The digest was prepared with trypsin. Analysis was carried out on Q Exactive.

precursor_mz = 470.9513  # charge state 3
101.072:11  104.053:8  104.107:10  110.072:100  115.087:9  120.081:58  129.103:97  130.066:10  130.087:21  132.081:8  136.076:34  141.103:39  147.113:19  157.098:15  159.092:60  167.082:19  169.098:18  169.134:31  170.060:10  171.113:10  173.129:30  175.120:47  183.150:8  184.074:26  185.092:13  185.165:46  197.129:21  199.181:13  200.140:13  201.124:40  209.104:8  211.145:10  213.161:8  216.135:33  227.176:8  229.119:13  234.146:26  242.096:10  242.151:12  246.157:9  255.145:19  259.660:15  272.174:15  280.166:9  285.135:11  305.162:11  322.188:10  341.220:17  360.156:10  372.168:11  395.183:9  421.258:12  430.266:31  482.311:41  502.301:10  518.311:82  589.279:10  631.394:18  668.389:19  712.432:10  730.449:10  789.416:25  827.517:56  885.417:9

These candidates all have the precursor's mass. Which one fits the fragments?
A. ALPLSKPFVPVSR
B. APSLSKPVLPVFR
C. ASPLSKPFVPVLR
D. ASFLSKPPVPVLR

Answer: B

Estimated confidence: 99%
Ions assigned: F immonium 120.081, a2 141.103, b2 169.098, y1 175.120, y4 2+ 259.660, y2-NH3 305.162, y2 322.188, y3 421.258, y4 518.311, y5 631.394, y7 827.517